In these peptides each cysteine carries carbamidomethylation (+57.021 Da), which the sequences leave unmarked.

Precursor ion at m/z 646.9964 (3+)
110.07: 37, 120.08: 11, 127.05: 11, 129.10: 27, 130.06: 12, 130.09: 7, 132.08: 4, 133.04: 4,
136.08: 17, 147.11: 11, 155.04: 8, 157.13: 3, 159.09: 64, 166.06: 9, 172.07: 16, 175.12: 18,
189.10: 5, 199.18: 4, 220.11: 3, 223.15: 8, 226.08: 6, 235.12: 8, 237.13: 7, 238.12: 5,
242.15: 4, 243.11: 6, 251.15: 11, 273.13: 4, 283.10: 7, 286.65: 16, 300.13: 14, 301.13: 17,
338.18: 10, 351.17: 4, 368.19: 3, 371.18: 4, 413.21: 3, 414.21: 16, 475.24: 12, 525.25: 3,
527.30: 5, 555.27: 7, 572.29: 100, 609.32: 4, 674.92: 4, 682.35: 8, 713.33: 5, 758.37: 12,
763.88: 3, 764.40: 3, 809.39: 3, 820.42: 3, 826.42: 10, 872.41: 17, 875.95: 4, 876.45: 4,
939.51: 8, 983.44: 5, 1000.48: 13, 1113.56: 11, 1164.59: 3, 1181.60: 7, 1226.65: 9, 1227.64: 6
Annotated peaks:
mz,ion
175.12,y_1+
338.18,y_2+
475.24,y_3+
238.12,y_3++
572.29,y_4+
286.65,y_4++
758.37,y_5+
872.41,y_6+
1000.48,y_7+
1113.56,y_8+
682.35,y_10++
763.88,y_11++
820.42,y_12++
172.07,b_2+
300.13,b_3+
413.21,b_4+
713.33,b_6+
826.42,b_7+
939.51,b_8+
1181.60,b_10+
555.27,y_4-NH3+
371.18,y_5-NH3++
983.44,y_7-NH3+
875.95,y_13-NH3++
155.04,b_2-NH3+
283.10,b_3-NH3+
809.39,b_7-NH3+
223.15,int HL-CO
235.12,int PH
242.15,int QL
243.11,int NQ
251.15,int HL
273.13,int YH-CO
301.13,int YH
414.21,int LYH
527.30,int LYHL
110.07,imm. H
136.08,imm. Y
159.09,imm. W
876.45,y_13-NH3++ 13C
Peptide: GNQLYHLIQNWPHYR
Reliability: 0.99
PTMs: none
Elemental formula: C90H127N27O22
Theoretical neutral mass: 1937.9649 Da
Mass error: +1.3 ppm
Matched intensity: 76%
Bond coverage: 13 of 14
Source protein: Peptidoglycan recognition protein 1 (PGLYRP1, O75594)
Taxon: Homo sapiens
Precursor neutral mass: 1937.967 Da
Residues the ladder does not order: G1-N2

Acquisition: The sample is from Homo sapiens. Fragmented by HCD.